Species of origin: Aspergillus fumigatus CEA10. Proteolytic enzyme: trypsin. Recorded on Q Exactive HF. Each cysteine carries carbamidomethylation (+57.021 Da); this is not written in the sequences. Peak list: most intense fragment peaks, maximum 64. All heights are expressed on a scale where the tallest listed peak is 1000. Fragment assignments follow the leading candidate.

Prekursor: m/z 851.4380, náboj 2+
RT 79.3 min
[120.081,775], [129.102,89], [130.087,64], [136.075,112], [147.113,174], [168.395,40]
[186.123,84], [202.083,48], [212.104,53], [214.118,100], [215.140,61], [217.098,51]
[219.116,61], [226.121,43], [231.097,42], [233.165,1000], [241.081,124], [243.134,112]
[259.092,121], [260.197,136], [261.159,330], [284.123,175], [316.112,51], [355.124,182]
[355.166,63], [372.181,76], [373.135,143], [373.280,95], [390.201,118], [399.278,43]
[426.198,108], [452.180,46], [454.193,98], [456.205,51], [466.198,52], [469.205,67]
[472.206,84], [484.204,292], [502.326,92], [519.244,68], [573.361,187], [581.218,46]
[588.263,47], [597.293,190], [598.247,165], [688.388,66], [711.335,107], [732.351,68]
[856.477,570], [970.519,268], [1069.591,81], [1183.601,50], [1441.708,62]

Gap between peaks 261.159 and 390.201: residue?
The difference is 129.042, which corresponds to glutamate (E), residue mass 129.043.

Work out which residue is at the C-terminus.
It is lysine (K).

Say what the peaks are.
147.11 (y1); 260.20 (y2); 373.28 (y3); 502.33 (y4); 573.36 (y5); 688.39 (y6); 856.48 (y8); 970.52 (y9); 1069.59 (y10); 1441.71 (y13); 261.16 (b2); 390.20 (b3); 519.24 (b4); 732.35 (b6); 129.10 (y1-H2O); 130.09 (y1-NH3); 233.17 (a2); 186.12 (int(NV-CO)); 212.10 (int(NP)); 214.12 (int(NV)); 215.14 (int(IE-CO)); 231.10 (int(EE-CO)); 241.08 (int(EE-H2O)); 243.13 (int(IE)); 259.09 (int(EE)); 284.12 (int(PAD)); 316.11 (int(DAE)); 355.12 (int(EEN-H2O)); 373.14 (int(EEN)); 472.21 (int(EENV)); 484.20 (int(PADAE)); 120.08 (imm F)

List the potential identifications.
FIEENVNPADAEILK (confident, 99%)

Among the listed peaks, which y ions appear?
y1, y2, y3, y4, y5, y6, y8, y9, y10 and y13.

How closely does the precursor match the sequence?
The deviation from the calculated m/z of 851.4383 is -0.4 ppm.

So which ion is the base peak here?
What appears at m/z 233.165 is a2, namely the first 2 residues (FI), charge 1+, minus CO.